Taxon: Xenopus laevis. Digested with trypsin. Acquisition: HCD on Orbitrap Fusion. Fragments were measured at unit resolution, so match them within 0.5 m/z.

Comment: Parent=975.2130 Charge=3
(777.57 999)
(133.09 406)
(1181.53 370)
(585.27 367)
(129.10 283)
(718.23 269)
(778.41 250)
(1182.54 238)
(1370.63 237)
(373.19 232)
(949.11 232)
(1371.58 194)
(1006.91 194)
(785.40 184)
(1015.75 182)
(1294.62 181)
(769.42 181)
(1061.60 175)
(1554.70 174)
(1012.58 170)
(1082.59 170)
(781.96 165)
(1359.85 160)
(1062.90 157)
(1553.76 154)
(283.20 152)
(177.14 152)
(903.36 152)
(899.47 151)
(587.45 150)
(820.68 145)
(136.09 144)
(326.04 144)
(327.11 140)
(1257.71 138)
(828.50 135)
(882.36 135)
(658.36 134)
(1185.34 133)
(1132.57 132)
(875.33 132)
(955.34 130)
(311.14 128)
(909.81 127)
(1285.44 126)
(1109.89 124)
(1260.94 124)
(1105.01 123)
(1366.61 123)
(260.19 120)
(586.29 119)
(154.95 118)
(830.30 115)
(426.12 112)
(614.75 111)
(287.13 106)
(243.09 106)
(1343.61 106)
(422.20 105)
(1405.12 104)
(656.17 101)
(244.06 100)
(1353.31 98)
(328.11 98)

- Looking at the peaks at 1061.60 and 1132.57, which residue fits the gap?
  A difference of 70.97 is observed; it matches alanine (A), residue mass 71.04.

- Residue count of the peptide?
  Length: 27 residues.

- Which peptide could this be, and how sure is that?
  (-17.03)-QKADEAYLIGKGLPPVQAYLSIPDIIK (very high, 99%)

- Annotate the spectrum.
  y1-H2O (129.10) | Y immonium (136.09) | y2-NH3 (243.09) | y2 (260.19) | b3 (311.14) | y3 (373.19) | b4 (426.12) | y5 (585.27) | y5+i (586.29) | y14(2+) (777.57) | y7 (785.40) | y18(2+) (955.34) | y9 (1061.60) | b21-NH3(2+) or b21-H2O(2+) (1105.01) | y10 (1132.57) | y22(2+) (1185.34) | b12 (1257.71) | y12 (1359.85) | b13 (1370.63) | b13+i (1371.58) | y14 (1553.76) | y14+i (1554.70)

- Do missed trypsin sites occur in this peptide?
  After K2 and K11; 2 in total.